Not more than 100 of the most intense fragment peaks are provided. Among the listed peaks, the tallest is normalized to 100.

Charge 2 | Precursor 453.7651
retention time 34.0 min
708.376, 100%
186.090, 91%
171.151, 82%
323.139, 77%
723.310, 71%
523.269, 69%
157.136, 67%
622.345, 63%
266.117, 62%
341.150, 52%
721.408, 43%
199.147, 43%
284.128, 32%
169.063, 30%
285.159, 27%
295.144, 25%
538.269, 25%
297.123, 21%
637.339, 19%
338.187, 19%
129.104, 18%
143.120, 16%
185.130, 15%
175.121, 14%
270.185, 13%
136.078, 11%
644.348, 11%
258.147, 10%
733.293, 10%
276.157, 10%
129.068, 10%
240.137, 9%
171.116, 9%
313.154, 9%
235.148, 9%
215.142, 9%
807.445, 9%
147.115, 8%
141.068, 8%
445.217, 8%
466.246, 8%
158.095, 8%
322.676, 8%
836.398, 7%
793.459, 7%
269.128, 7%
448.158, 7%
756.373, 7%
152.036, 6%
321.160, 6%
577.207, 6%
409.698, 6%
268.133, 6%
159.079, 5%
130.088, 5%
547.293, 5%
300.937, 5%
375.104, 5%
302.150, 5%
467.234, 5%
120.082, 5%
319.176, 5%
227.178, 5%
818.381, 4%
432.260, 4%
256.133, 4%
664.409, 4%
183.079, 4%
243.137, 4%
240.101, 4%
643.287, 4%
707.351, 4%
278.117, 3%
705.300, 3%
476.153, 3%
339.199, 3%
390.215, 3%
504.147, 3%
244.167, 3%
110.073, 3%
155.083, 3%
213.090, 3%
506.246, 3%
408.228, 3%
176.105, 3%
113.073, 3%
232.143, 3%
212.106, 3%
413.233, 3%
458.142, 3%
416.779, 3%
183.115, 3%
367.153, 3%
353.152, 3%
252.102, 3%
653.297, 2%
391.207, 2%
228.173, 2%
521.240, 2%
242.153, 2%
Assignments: 175.121 = y1+ +R | 338.187 = y2+ +Y | 467.234 = y3+ +E | 538.269 = y4+ +A | 637.339 = y5+ +V | 319.176 = y5++ | 708.376 = y6+ +A | 807.445 = y7+ +V | 199.147 = b2+ +VV | 270.185 = b3+ +A | 158.095 = y1-NH3+ | 321.160 = y2-NH3+ | 521.240 = y4-NH3+ | 171.151 = a2+ | 242.153 = int(AVA) | 136.078 = Y immonium
Leading candidate: VVAVAEYR
Match probability: 0.90
Modified residues: none
Monoisotopic mass: 905.4971 Da
Intensity explained: 24%
Bond coverage: 7 of 7
Observed mass: 905.516 Da
Residues the ladder does not order: none
Looks chimeric with: GQVVGFSGR [z=2] - 186.090 = b2+ | 232.143 = y2+ | 285.159 = b3+ | 466.246 = y4+ | 523.269 = y5+ | 721.408 = y7+

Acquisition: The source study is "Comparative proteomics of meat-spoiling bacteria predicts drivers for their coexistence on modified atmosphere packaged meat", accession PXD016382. Sample details: material: bacterial cells; medium: meat simulation medium; time: exponential growth phase. Digestion of the proteins employed trypsin. Recorded with HCD fragmentation (instrument: Q Exactive HF-X).